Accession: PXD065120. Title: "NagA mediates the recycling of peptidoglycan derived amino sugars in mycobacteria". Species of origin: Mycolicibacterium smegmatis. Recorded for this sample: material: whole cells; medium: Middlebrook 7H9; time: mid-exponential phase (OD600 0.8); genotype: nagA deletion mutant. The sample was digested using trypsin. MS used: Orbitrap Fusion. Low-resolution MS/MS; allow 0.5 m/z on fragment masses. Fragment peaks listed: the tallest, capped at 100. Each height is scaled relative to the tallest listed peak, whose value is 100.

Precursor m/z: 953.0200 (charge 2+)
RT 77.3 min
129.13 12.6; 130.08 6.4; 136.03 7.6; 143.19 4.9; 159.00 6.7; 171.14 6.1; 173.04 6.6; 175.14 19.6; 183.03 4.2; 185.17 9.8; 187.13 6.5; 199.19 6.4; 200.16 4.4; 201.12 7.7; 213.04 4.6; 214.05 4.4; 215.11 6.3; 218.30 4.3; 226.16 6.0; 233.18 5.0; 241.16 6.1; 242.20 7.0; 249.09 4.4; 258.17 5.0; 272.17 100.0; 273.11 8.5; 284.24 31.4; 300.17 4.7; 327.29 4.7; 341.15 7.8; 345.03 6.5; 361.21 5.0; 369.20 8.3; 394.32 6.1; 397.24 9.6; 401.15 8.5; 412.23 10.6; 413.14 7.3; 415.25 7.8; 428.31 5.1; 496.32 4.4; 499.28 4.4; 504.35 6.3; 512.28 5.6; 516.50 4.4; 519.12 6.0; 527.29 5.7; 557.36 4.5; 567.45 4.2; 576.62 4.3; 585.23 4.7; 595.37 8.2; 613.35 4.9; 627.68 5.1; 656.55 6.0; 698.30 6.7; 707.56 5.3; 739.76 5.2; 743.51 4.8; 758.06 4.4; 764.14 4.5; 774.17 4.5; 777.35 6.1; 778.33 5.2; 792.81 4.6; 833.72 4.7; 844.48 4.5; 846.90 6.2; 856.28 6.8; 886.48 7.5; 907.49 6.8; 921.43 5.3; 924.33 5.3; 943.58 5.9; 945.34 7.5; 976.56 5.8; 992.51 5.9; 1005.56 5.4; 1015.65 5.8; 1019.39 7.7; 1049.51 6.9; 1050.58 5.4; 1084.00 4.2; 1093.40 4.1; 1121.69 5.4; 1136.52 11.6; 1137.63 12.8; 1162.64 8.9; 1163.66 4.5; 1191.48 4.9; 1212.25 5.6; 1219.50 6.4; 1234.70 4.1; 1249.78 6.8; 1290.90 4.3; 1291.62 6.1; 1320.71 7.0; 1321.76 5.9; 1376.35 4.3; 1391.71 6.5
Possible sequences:
1. ISTIVASAIEYEIKDPR (high, 98%)
Modifications: none
Elemental formula: C85H141N21O28
Matched intensity: 35%
Cleavages seen: 8 of 16
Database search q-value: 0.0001
From protein: Ribosome-binding factor A (rbfA, A0QVM8)
Protein positions: 14-30
Species: Mycolicibacterium smegmatis
Precursor neutral mass: 1904.025 Da
Stretches of unproven order: I1-S2, T3-I4, S7-A8, E10-D15
Fragment ions: 272.17 [y2]; 284.24 [b3-H2O]; 175.14 [y1]; 397.24 [b4-H2O]; 1162.64 [y9]; 369.20 [y3-H2O]; 415.25 [b4]; 201.12 [b2]; 136.03 [immonium Y]; 1320.71 [y11]; 1049.51 [y8]; 173.04 [a2]; 1391.71 [y12]; 1321.76 [y11 13C]; 1050.58 [y8 13C]; 743.51 [b8]; 557.36 [a6]; 1163.66 [y9 13C]; 496.32 [b5-H2O]; 183.03 [b2-H2O]